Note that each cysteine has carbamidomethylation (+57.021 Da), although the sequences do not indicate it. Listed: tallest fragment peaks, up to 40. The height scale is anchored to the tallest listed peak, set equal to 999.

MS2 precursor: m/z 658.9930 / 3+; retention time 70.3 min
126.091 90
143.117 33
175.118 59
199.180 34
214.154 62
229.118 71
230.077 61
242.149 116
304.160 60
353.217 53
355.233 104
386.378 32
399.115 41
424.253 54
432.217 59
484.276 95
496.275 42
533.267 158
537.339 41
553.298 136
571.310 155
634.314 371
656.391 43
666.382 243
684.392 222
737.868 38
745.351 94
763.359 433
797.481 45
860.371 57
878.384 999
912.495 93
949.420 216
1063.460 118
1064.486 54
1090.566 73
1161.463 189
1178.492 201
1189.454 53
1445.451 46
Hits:
  [+42.0106]-KALESIIDNADETTQER [45%]
  K[+42.0106]ALESIIDNADETTQER [45%]
Observed mass: 1973.957 Da
Peak annotations, taking the likeliest candidate: 143.117 a1+, 175.118 y1+, 214.154 a2+, 229.118 internal ID, 230.077 internal DN, 242.149 b2+, 304.160 y2+, 355.233 b3+, 432.217 y3+, 484.276 b4+, 533.267 y4+, 553.298 b5-H2O+, 571.310 b5+, 634.314 y5+, 666.382 b6-H2O+, 684.392 b6+, 745.351 y6-H2O+, 763.359 y6+, 797.481 b7+, 860.371 y7-H2O+, 878.384 y7+, 912.495 b8+, 949.420 y8+, 1063.460 y9+, 1161.463 y10-NH3+, 1178.492 y10+

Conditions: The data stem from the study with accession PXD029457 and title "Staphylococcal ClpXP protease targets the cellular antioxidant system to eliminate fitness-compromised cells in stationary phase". The sample originates from Staphylococcus aureus. The digestion used trypsin. What were the spectra measured on? Orbitrap Fusion Lumos.